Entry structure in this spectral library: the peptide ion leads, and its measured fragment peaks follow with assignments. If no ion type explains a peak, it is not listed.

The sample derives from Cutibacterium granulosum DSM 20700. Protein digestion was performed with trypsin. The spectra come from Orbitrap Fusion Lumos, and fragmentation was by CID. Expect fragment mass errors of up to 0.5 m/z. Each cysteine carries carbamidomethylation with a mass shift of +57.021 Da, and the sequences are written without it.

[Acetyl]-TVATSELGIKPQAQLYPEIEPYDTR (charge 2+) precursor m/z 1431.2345
> 415.2 1051 (b4)
> 613.4 3757 (b6-H2O)
> 614.4 644 (b6-H2O isotope)
> 631.2 630 (b6)
> 651.4 3562 (y5)
> 652.3 1087 (y5 isotope)
> 744.4 1464 (b7)
> 783.4 1036 (b8-H2O)
> 801.4 2900 (b8)
> 802.6 894 (b8 isotope)
> 893.5 1331 (y7)
> 894.5 891 (y7 isotope)
> 974.9 1268 (y16++)
> 1119.6 8748 (y9)
> 1120.6 7471 (y9 isotope)
> 1282.8 3505 (y10)
> 1283.7 2954 (y10 isotope)
> 1395.8 2561 (y11)
> 1396.8 1521 (y11 isotope)
> 1506.8 674 (y12-NH3)
> 1507.9 614 (y12-NH3 isotope)
> 1594.8 1983 (y13)
> 1595.9 601 (y13 isotope)
> 1722.8 552 (y14)
> 1726.0 637 (b16-NH3)
> 1743.0 1160 (b16)
> 1743.9 1314 (b16 isotope)
> 1820.0 10000 (y15)
> 1948.0 3489 (y16)
> 1949.1 3736 (y16 isotope)
Reliability: 99%

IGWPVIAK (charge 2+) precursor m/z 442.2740
> 159.1 2430 (imm(W))
> 171.1 1854 (b2)
> 218.1 337 (y2)
> 331.2 396 (y3)
> 357.3 9741 (b3 or y6++)
> 430.2 267 (y4)
> 527.4 10000 (y5)
> 528.4 2073 (y5 isotope)
> 553.4 601 (b5)
> 666.3 654 (b6)
> 713.4 6157 (y6)
> 714.5 1567 (y6 isotope)
> 737.5 257 (b7)
> 770.5 4292 (y7)
> 771.5 2451 (y7 isotope)
Reliability: 99%

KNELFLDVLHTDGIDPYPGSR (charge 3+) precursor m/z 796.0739
> 416.2 1044 (y4)
> 676.4 10000 (y6)
> 677.3 2634 (y6 isotope)
> 821.6 276 (y15++)
> 847.2 1589 (b15-H2O++)
> 856.4 4053 (b15++)
> 860.4 704 (b7)
> 959.6 503 (b8)
> 961.5 1285 (y9)
> 962.5 316 (y9 isotope)
> 1072.7 1510 (b9 or y19++)
> 1076.6 617 (y10)
> 1120.9 821 (y20-H2O++)
> 1177.6 947 (y11)
> 1178.6 555 (y11 isotope)
Reliability: 99%

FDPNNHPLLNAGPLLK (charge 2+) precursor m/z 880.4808
> 470.3 359 (y4)
> 527.4 463 (y5)
> 571.3 177 (b5-NH3)
> 712.4 247 (y7)
> 725.3 2362 (b6)
> 726.3 592 (b6 isotope)
> 749.6 10000 (y14++)
> 805.3 379 (b7-NH3)
> 935.5 393 (b8)
> 938.7 221 (y9)
> 1030.5 404 (b9-H2O)
> 1035.7 4922 (y10)
> 1036.7 2406 (y10 isotope)
> 1048.5 264 (b9)
> 1172.9 919 (y11)
> 1290.7 329 (b12)
Reliability: 99%

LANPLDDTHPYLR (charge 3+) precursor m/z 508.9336
> 157.0 1151 (a2 or y1-H2O)
> 185.1 2062 (b2)
> 299.2 2468 (b3)
> 301.2 1039 (y7+++)
> 393.9 1133 (y6++)
> 447.8 2175 (y11+++)
> 499.6 2101 (y8-H2O++)
> 548.3 618 (y4)
> 565.4 410 (y9++)
> 614.0 8330 (y10++)
> 624.4 325 (b6)
> 671.1 10000 (y11++)
> 706.7 1135 (y12++)
> 739.5 442 (b7)
Reliability: 99%